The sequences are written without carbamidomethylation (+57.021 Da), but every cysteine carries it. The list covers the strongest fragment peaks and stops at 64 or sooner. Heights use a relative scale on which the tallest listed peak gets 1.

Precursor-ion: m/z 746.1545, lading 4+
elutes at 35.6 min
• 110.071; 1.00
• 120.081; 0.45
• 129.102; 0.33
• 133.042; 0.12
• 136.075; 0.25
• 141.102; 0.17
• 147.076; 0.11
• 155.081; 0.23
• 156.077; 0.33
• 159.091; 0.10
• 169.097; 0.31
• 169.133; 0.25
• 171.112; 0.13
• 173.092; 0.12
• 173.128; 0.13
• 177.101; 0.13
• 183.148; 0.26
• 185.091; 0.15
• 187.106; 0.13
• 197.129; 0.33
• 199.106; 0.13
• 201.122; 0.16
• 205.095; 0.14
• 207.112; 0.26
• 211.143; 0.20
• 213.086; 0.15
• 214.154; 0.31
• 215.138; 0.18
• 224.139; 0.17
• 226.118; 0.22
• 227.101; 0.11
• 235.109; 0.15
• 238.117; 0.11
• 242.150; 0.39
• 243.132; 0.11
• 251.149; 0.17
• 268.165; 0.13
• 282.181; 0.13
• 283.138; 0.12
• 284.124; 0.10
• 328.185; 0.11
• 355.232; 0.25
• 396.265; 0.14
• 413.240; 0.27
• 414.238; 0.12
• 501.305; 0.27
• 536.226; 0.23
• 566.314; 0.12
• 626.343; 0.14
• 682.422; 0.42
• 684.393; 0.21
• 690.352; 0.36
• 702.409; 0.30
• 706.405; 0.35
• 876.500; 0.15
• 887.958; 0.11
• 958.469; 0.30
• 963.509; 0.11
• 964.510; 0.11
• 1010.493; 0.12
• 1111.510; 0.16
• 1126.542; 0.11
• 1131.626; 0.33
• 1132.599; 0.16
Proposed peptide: QLILPTDKGVQHFQGSTPASAVHRPPLS
P(correct): 0.60
Neutral mass: 2980.589 Da
Fragment matches:
mz,ion
413.240,y4+
706.405,y6+ +HR
876.500,y8+ +AV
1131.626,y11+ +PAS
566.314,y11++
242.150,b2+ +QL
355.232,b3+ +I
201.122,y2-H2O+
224.139,b2-H2O+
214.154,a2+
110.071,immonium H
120.081,immonium F

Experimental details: Conditions of this sample: run type: standard. Note that fragmentation was by HCD. The peptides are synthetic standards.